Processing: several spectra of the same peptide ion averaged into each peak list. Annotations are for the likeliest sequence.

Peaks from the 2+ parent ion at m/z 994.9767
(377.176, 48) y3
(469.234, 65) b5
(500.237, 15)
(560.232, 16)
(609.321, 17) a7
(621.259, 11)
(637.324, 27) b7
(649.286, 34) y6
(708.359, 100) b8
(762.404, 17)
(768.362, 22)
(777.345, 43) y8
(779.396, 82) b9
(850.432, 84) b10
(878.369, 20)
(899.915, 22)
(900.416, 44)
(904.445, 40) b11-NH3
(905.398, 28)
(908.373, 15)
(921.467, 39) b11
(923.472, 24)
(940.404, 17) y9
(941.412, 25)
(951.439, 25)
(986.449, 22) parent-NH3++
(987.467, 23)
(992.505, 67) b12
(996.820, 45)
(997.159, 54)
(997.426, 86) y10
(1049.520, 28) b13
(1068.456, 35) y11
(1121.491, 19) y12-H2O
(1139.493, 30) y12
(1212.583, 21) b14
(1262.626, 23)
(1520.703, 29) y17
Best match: GVSPQPAAAAAAGYGASGQWTA [confident, 99%]
Backbone bonds with an ion: 11 of 21
Order not fixed by the main ion series: G1-Q5, P6-A7, G15-A16, S17-Q19, W20-A22

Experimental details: The sample was obtained from Zea mays. Fragment ions were generated by CID.